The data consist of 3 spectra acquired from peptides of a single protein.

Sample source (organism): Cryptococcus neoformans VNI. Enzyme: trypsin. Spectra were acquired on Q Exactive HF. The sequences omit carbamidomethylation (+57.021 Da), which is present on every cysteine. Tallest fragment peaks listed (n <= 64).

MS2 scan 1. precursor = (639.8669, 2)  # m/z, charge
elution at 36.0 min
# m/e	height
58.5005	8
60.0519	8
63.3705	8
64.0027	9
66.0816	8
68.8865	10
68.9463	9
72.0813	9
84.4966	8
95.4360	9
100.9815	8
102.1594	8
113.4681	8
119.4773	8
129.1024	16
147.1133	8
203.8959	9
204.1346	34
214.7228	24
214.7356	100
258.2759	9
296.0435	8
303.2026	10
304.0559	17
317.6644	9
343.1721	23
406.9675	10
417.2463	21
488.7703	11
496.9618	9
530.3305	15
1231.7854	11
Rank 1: RADGIHVINVGK
Est. probability: 99%
Also possible: n/a
Fragment annotation:
- y2, 204.1346
- b3, 343.1721
- y4, 417.2463
- y1-18, 129.1024
- y5, 530.3305
- b9^2, 488.7703
- y3, 303.2026
- imm(V), 72.0813
- y1, 147.1133

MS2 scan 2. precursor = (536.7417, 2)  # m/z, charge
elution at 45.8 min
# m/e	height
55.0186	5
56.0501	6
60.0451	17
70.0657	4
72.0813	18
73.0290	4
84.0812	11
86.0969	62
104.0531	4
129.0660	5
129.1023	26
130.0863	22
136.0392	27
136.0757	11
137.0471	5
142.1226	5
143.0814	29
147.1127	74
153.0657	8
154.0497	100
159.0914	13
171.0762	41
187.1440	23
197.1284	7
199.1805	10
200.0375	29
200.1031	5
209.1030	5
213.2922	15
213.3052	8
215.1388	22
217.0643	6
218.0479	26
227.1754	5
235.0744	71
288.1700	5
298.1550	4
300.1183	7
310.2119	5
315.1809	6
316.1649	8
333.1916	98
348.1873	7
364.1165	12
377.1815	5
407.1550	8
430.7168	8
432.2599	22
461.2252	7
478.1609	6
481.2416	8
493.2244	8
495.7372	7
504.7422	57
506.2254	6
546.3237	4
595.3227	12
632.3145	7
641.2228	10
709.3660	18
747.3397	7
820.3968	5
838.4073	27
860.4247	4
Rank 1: SM(+15.99)ENYVWK
Est. probability: 99%
Also possible: n/a
Fragment annotation:
- y2, 333.1916
- y1, 147.1127
- b2, 235.0744
- prec-64^2, 504.7422
- b2-64, 171.0762
- y6, 838.4073
- y1-18, 129.1023
- y3, 432.2599
- y1-17, 130.0863
- y5, 709.3660
- imm(V), 72.0813
- a1, 60.0451
- imm(W), 159.0914
- b3, 364.1165
- y4, 595.3227
- imm(Y), 136.0757
- imm(K-17), 84.0812
- b5, 641.2228
- y7^2, 493.2244
- int. ENY, 407.1550
- y2-17, 316.1649
- b3-64, 300.1183
- y7-64^2, 461.2252
- b4, 478.1609
- int. ENYV, 506.2254
- b2-18, 217.0643
- y2-18, 315.1809
- y6-18, 820.3968
- int. NYV, 377.1815
- imm(M), 104.0531

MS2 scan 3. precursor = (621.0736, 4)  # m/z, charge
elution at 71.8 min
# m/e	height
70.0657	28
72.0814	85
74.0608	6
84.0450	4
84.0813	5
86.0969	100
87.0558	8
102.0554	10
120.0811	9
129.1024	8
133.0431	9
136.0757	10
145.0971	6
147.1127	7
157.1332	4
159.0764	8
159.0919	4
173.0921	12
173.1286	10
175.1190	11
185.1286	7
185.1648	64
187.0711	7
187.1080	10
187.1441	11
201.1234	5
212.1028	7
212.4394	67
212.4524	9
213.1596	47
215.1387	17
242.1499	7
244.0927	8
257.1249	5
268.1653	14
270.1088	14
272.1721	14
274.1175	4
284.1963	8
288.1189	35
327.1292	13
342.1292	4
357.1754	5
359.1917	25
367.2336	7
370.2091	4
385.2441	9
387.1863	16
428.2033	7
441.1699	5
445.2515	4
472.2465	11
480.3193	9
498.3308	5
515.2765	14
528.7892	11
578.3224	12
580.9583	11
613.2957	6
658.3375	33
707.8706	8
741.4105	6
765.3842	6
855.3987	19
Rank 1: VLATIENPNDVCVISARPYGHR
Est. probability: 99%
Also possible: n/a
Fragment annotation:
- imm(L/I), 86.0969
- imm(V), 72.0814
- a2, 185.1648
- b2, 213.1596
- y11^2, 658.3375
- imm(P), 70.0657
- int. TI, 215.1387
- int. PND, 327.1292
- int. AT, 173.0921
- y10^2, 578.3224
- y9^2, 528.7892
- y8^2, 472.2465
- int. TI-28, 187.1441
- y15^3, 580.9583
- y1, 175.1190
- imm(Y), 136.0757
- imm(E), 102.0554
- int. IS-28, 173.1286
- b4, 385.2441
- b5-18, 480.3193
- imm(C(cam)), 133.0431
- imm(N), 87.0558
- y12^2, 707.8706
- int. SA, 159.0764
- b3, 284.1963
- int. EN, 244.0927
- b4-18, 367.2336
- int. LA, 185.1286
- int. NP, 212.1028
- b7, 741.4105
- imm(T), 74.0608
- y13^2, 765.3842
- int. AT-28, 145.0971
- b5, 498.3308
- int. IEN, 357.1754
- int. IS, 201.1234
- int. NPND, 441.1699
- imm(E-18), 84.0450
- int. LA-28, 157.1332

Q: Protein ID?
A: Small ribosomal subunit protein uS2 (RPS0, J9VYP1).

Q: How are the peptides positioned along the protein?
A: SMENYVWK (35-42), RADGIHVINVGK (44-55), VLATIENPNDVCVISARPYGHR (66-87).

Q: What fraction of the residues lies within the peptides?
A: The sequence coverage is 42 of 292 residues, equal to 14%.